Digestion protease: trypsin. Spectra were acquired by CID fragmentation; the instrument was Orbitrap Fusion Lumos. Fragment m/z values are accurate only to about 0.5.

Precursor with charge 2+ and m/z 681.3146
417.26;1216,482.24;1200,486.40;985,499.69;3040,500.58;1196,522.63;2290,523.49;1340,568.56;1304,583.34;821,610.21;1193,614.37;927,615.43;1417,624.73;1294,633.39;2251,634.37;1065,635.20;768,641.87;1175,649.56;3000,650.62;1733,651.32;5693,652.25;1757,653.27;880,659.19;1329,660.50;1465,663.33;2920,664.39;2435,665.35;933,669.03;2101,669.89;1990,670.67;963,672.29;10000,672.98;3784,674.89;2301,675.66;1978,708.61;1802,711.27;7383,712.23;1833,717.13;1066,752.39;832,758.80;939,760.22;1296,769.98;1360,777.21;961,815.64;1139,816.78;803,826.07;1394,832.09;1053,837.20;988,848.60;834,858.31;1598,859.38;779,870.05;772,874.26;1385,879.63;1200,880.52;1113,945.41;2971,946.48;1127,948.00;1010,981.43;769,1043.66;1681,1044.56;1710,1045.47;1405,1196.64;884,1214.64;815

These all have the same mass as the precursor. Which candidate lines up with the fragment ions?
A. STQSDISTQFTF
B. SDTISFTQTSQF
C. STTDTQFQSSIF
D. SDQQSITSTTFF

The peptide is SDTISFTQTSQF (B). The b and y ions that match come to 3 for A, 11 for B, 2 for C and 5 for D.

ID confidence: almost certain
Fragment assignments:
417.26 b4
482.24 y4
610.21 y5
651.32 b6
652.25 b6 iso1
672.29 parent-H2O^2
711.27 y6
712.23 y6 iso1
752.39 b7
858.31 y7
859.38 y7 iso1
945.41 y8
946.48 y8 iso1
981.43 b9
1196.64 b11